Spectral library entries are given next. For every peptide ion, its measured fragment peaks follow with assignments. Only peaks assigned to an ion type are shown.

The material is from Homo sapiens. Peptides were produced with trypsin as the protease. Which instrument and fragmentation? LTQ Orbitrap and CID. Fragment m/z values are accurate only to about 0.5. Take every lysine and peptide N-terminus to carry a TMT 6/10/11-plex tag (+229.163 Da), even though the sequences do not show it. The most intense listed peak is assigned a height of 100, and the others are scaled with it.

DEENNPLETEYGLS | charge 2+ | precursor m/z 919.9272
439.19 12 y4
603.29 3 b3
669.34 32 y6
798.31 8 y7
831.47 36 b5
911.03 50 prec-H2O++
1008.48 22 y9
1009.59 5 y9 iso1
1041.46 22 b7
1042.57 4 b7 iso1
1170.55 100 b8
1171.64 24 b8 iso1
1253.58 4 b9-H2O
1271.64 22 b9
1272.56 4 b9 iso1
1400.79 42 b10
1563.74 10 b11
1620.69 7 b12
How sure: 0.99